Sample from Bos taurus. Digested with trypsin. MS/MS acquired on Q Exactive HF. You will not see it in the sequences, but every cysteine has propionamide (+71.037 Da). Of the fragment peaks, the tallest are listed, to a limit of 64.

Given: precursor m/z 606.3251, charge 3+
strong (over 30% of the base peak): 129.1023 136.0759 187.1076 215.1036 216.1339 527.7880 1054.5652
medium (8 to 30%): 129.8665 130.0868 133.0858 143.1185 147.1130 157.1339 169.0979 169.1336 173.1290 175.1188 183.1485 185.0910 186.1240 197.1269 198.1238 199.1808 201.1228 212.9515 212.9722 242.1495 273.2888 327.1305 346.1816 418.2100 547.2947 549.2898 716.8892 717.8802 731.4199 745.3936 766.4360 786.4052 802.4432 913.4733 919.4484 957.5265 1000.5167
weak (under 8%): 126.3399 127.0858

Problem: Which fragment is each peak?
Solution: imm Y = 136.08, y1 = 175.12, a2 = 187.11, internal SK-H2O = 198.12, b2 = 215.10, internal SK = 216.13, internal LQ = 242.15, y9++ = 527.79, y4 = 547.29, y12++ = 716.89, y6 = 731.42, y13++ = 745.39, y8 = 957.53, y9 = 1054.57

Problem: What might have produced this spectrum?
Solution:
1) DVLGYSKPPEALQLMR	high, 99%

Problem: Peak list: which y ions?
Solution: y1, y4, y6, y8, y9, y12 and y13.

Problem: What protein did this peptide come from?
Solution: D-2-hydroxyglutarate dehydrogenase, mitochondrial (D2HGDH, Q1JPD3), residues 507 to 522.

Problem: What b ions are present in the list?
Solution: b2.